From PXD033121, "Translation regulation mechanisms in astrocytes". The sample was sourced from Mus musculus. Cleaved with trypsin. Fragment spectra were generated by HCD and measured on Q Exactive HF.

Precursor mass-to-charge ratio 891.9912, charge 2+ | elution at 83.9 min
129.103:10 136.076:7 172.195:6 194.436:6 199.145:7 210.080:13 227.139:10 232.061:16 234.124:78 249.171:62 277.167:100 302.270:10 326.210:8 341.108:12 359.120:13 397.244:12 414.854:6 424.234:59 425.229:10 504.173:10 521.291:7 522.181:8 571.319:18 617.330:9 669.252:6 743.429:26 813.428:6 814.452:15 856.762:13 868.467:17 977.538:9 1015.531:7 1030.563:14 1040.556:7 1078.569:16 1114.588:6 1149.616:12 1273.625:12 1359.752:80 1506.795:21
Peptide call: (+26)-IHFPLATYAPVISAEK
Reliability: 85%
Next best: something else, probability 15%
PTMs: an acetaldehyde adduct on the N-terminus
Intensity explained: 60%
Cleavages seen: 8 of 15
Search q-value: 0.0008
Residues whose order the peaks leave open: I1-H2, P10-K16
Peak assignments: y7 = 743.429 | y8 = 814.452 | y9 = 977.538 | y10 = 1078.569 | y11 = 1149.616 | y13 = 1359.752 | y14 = 1506.795 | b2 = 277.167 | b3 = 424.234 | b4 = 521.291 | b9 = 1040.556 | y1-H2O = 129.103 | y15-H2O++ = 813.428 | a2 = 249.171 | internal PVIS = 397.244 | internal PLATYA = 617.330 | Y immonium = 136.076